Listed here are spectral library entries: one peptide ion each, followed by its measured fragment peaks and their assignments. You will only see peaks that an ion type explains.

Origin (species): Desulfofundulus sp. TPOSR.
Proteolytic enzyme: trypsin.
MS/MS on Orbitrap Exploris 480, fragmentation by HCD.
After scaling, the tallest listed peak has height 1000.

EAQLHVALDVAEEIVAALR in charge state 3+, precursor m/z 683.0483
(102.056,126) (a1+)
(175.120,177) (y1+)
(201.089,185) (b2+)
(242.152,234) (int. QL)
(259.093,150) (int. EE)
(359.243,215) (y3+)
(430.279,654) (y4+)
(489.260,173) (b9++)
(529.349,1000) (y5+)
(538.796,175) (b10++)
(574.317,149) (b11++)
(642.432,556) (y6+)
(771.478,313) (y7+)
(900.516,448) (y8+)
(959.495,161) (b9-H2O+)
(971.552,205) (y9+)
(977.507,579) (b9+)
(1076.578,302) (b10+)
(1147.623,161) (b11+)
Est. probability: 0.99

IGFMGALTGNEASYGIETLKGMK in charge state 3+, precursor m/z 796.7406
(104.053,91) (Imm-M)
(120.081,1000) (Imm-F)
(129.103,86) (y1-H2O+)
(136.076,194) (Imm-Y)
(147.113,77) (y1+)
(171.114,173) (b2+)
(242.152,72) (int. GAL)
(260.107,93) (int. MGA)
(318.183,523) (b3+)
(335.177,177) (y3+)
(336.140,88) (int. GFM)
(463.273,136) (y4+)
(549.291,86) (a6+)
(576.359,71) (y5+)
(577.277,107) (b6+)
(677.407,146) (y6+)
(799.400,219) (y15++)
(806.447,270) (y7+)
(849.928,376) (y16++)
(906.471,291) (y17++)
(919.533,96) (y8+)
(941.986,122) (y18++)
(961.495,83) (y19-H2O++)
(961.991,115) (y19-NH3++)
(970.498,570) (y19++)
(976.554,450) (y9+)
(1036.021,243) (y20++)
(1138.065,124) (y22++)
(1139.610,274) (y10+)
(1226.652,362) (y11+)
(1297.692,231) (y12+)
(1426.734,66) (y13+)
(1597.782,107) (y15+)
(1698.832,71) (y16+)
Est. probability: 0.99

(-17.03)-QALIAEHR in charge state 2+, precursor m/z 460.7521
(110.072,44) (Imm-H)
(112.088,21) (Imm-R-NH3)
(157.135,24) (int. AL-CO)
(175.120,160) (y1+)
(183.077,24) (b2+)
(185.128,20) (int. AL)
(199.181,81) (int. LI-CO)
(227.176,21) (int. LI)
(256.634,45) (y4++)
(268.167,35) (a3+)
(296.158,66) (b3+)
(312.179,276) (y2+)
(313.178,111) (y5++)
(381.249,73) (a4+)
(409.248,52) (b4+)
(441.222,185) (y3+)
(451.750,37) (precursor-H2O++)
(480.286,31) (b5+)
(494.249,21) (y4-H2O+)
(495.233,48) (y4-NH3+)
(512.260,1000) (y4+)
(625.344,380) (y5+)
(738.430,211) (y6+)
Est. probability: 0.99

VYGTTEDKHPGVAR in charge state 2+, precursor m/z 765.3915
(235.146,262) (a2+)
(499.297,1000) (y5+)
(634.324,551) (y12++)
(636.361,453) (y6+)
(706.846,110) (y13-H2O++)
(715.858,317) (y13++)
(756.385,419) (precursor-H2O++)
(879.484,185) (y8+)
(1008.530,131) (y9+)
(1013.468,317) (b9-H2O+)
(1109.575,198) (y10+)
(1267.645,341) (y12+)
Est. probability: 0.99